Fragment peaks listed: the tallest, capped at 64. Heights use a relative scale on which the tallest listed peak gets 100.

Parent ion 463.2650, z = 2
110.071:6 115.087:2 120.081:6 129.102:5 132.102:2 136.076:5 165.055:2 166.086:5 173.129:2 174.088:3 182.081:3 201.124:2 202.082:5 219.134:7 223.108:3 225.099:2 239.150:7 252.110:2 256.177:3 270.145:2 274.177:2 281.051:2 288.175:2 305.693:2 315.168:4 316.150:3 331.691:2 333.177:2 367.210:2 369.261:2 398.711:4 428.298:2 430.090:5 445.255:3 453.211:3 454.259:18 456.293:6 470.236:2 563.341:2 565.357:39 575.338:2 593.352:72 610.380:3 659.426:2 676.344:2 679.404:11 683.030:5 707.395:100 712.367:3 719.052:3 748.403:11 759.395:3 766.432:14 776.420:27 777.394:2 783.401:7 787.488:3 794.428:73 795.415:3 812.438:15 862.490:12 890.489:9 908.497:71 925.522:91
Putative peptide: VRLSHNSL (99%)
Modifications: none
Calculated mass: 924.5141 Da
Mass error: +1.4 ppm
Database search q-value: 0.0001
Protein: Fibromodulin (FMOD, Q06828)
Observed mass: 924.515 Da
What each peak is:
m/z 132.10: y(1)
m/z 219.13: y(2)
m/z 333.18: y(3)
m/z 470.24: y(4)
m/z 256.18: b(2)
m/z 369.26: b(3)
m/z 456.29: b(4)
m/z 593.35: b(5)
m/z 707.40: b(6)
m/z 794.43: b(7)
m/z 201.12: y(2)-H2O
m/z 315.17: y(3)-H2O
m/z 316.15: y(3)-NH3
m/z 453.21: y(4)-NH3
m/z 239.15: b(2)-NH3
m/z 575.34: b(5)-H2O
m/z 288.18: b(5)-H2O 2+
m/z 776.42: b(7)-H2O
m/z 777.39: b(7)-NH3
m/z 428.30: a(4)
m/z 565.36: a(5)
m/z 679.40: a(6)
m/z 766.43: a(7)
m/z 454.26: prec-H2O 2+
m/z 925.52: prec
m/z 174.09: int. NS-CO
m/z 202.08: int. NS
m/z 225.10: int. SH
m/z 252.11: int. HN
m/z 110.07: imm. H

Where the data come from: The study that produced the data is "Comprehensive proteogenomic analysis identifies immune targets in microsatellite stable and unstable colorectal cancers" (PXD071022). This one is from Homo sapiens. Conditions of this sample: material: primary tumor tissue (colon); clinical group: colorectal adenocarcinoma; extract: HLA class I peptides (W6/32 immunoprecipitation). Protease digestion: not performed. The spectra were recorded on Orbitrap Ascend.